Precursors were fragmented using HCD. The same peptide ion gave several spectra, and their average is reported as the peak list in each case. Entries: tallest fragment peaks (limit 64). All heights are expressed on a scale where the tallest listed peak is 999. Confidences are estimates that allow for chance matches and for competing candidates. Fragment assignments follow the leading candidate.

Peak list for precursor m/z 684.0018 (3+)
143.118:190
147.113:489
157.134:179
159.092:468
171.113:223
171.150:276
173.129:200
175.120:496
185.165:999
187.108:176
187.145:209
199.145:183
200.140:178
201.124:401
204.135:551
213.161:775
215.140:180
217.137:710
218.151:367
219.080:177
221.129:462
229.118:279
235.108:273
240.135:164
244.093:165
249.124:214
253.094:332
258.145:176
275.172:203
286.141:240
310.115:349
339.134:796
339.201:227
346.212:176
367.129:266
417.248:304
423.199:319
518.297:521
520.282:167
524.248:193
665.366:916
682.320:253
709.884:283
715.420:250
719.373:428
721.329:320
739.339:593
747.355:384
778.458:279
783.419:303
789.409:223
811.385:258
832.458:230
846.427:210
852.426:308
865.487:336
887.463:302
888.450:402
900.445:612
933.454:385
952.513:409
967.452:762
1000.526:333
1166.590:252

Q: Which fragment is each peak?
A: 147.113 = y1 | 218.151 = y2 | 346.212 = y3 | 417.248 = y4 | 518.297 = y5 | 665.366 = y6 | 778.458 = y7 | 865.487 = y8 | 952.513 = y9 | 253.094 = b2 | 310.115 = b3 | 423.199 = b4 | 524.248 = b5 | 682.320 = b7 | 739.339 = b8 | 852.426 = b9 | 967.452 = b10 | 200.140 = y2-H2O | 201.124 = y2-NH3 | 721.329 = b8-H2O | 286.141 = GID internal

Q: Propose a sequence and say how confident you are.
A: DHGITGTGIDMSSLFTAQAK
Certainty: near certain, 99%

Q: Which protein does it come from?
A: Uncharacterized protein YjhP (yjhP, P39367), residues 57 to 76.